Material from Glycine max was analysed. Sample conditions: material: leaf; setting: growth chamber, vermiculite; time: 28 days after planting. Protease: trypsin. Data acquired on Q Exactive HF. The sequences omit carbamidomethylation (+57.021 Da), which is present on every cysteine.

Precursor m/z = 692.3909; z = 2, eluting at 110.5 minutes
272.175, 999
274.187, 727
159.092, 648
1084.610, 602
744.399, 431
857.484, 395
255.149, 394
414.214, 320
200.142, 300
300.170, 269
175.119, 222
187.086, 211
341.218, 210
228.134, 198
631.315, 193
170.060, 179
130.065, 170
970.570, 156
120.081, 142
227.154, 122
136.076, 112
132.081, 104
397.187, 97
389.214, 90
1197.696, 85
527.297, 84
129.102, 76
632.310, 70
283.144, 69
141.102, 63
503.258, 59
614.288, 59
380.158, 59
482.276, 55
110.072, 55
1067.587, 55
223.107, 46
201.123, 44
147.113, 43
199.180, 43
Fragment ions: y1 +R = 175.119 | y2 +V = 274.187 | y3 +D = 389.214 | y4 +N = 503.258 | y5 +Q = 631.315 | y6 +I = 744.399 | y7 +L = 857.484 | y8 +L = 970.570 | y9 +N = 1084.610 | y10 +I = 1197.696 | b2 +WI = 300.170 | b3 +N = 414.214 | b4 +L = 527.297 | y5-NH3 = 614.288 | y9-NH3 = 1067.587 | b3-NH3 = 397.187 | a2 = 272.175 | internal IN = 228.134 | internal INL = 341.218 | immonium W = 159.092
Best candidate: WINLLIQNDVR [99%]
Modified residues: none
Error: +0.2 ppm
Cleavages seen: 10 of 10
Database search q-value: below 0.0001
Measured neutral mass: 1382.767 Da
Stretches of unproven order: none